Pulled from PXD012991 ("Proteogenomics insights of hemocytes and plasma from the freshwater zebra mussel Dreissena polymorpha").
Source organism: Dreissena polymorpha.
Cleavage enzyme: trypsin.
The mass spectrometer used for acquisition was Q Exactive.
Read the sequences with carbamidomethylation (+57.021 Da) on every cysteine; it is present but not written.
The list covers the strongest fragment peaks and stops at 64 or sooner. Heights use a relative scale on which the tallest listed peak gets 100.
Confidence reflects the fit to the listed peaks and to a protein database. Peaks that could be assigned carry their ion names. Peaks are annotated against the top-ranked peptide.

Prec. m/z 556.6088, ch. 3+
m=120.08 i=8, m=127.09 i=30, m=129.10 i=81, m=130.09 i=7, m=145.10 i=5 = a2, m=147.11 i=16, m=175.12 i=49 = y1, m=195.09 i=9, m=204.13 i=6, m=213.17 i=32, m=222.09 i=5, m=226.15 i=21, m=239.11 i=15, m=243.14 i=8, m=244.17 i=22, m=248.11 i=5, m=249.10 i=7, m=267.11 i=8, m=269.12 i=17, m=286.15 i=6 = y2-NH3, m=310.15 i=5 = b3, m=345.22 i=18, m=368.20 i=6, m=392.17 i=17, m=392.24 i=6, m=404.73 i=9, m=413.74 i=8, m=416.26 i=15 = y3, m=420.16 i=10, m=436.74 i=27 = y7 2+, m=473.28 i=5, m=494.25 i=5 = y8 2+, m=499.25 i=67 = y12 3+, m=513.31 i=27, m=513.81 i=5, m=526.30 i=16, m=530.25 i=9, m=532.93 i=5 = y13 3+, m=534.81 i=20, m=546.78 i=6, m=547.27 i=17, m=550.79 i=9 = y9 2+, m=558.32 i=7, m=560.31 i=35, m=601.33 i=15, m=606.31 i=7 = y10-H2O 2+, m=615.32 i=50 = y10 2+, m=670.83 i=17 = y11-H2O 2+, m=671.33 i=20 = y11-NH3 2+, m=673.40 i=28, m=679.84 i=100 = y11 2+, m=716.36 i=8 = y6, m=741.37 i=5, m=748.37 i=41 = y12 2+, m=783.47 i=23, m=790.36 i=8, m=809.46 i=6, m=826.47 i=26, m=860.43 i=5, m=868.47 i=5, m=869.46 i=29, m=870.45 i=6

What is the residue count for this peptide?
14 residues in total.

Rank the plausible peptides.
ATHEEIDRGNEIQR
Estimated probability: 99%